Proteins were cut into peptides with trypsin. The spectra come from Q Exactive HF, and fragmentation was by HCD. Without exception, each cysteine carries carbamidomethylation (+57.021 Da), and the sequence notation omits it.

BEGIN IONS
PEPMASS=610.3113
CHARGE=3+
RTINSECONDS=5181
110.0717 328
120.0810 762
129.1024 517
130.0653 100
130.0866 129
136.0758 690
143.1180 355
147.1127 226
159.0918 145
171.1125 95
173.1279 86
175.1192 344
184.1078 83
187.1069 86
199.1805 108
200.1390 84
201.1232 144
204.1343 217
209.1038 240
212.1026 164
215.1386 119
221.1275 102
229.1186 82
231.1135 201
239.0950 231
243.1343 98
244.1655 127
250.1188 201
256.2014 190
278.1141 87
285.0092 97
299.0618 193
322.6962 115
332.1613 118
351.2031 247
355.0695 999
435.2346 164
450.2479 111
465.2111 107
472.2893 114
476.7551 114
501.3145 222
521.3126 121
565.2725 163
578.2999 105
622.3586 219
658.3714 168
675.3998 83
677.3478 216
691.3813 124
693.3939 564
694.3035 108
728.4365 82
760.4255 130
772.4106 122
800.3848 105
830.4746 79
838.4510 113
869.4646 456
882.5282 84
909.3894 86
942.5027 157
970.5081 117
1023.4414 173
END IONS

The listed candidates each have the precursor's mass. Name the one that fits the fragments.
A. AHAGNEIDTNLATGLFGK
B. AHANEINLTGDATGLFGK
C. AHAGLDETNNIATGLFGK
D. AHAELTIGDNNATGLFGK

AHAGLDETNNIATGLFGK, candidate C. Matches (b and y ions) = 9 for A, 7 for B, 11 for C and 7 for D.

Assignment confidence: 99%
Labelled peaks: 147.11 [y1], 204.13 [y2], 351.20 [y3], 521.31 [y5], 622.36 [y6], 693.39 [y7], 209.10 [b2], 450.25 [b5], 565.27 [b6], 694.30 [b7], 1023.44 [b10], 129.10 [y1-H2O], 130.09 [y1-NH3], 187.11 [y2-NH3], 110.07 [imm H], 120.08 [imm F]
Probably co-isolated: FTTPNWSPIR, charge 2, m/z 609.82; its peaks: 175.12 [y1], 472.29 [y4], 658.37 [y5], 772.41 [y6], 869.46 [y7], 970.51 [y8]